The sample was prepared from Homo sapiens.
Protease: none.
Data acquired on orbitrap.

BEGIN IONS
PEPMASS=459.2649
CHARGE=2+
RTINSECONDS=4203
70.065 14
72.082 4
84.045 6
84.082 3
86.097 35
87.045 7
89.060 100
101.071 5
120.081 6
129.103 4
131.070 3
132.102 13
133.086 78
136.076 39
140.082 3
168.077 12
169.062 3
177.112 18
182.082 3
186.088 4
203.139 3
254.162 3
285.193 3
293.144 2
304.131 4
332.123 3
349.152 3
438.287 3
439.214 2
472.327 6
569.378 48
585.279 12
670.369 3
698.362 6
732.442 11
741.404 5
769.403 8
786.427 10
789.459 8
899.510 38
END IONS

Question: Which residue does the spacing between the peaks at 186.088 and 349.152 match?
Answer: The gap is 163.064, which matches tyrosine (Y), residue mass 163.063.

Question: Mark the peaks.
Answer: y1 +L (132.102), y2 +A (203.139), y4 +RL (472.327), y5 +P (569.378), y5++ (285.193), y6 +Y (732.442), y7 +G (789.459), b2 +QG (186.088), b3 +Y (349.152), b7 (786.427), b2-H2O (168.077), b2-NH3 (169.062), b3-NH3 (332.123), b5-NH3 (585.279), b5-NH3++ (293.144), b6-NH3 (698.362), b7-NH3 (769.403), a1 (101.071), int PR (254.162), int PRLA (438.287), Imm-P (70.065), Imm-Q-NH3 (84.045), Imm-L/I (86.097), Imm-Y (136.076)

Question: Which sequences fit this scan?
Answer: QGYPRLAL
Conf.: high